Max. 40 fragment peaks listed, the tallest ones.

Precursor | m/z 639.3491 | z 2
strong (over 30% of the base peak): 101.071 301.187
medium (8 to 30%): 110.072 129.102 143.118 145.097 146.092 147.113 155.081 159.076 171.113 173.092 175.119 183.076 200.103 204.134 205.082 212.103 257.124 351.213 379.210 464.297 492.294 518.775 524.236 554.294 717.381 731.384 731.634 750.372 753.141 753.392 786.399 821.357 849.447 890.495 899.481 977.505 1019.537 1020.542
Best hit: GIAHIEEVQPGK
Est. probability: 99%
Modifications: none; Matched intensity: 59%; Cleavages seen: 9 of 11; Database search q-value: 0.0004; Observed mass: 1276.684 Da
Labelled peaks:
147.113 y1
204.134 y2
301.187 y3
786.399 y7
899.481 y8
518.775 y9^2
554.294 y10^2
171.113 b2
379.210 b4
492.294 b5
750.372 b7
849.447 b8
977.505 b9
129.102 y1-18
143.118 a2
351.213 a4
464.297 a5
155.081 int PG
101.071 immonium Q
110.072 immonium H

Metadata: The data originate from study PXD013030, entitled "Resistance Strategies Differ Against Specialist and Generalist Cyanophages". Sample details: organism: Synechococcus; treatment: cyanophage infection. Digestion of the proteins employed trypsin. The mass spectrometer used was Q Exactive, with HCD as the fragmentation method.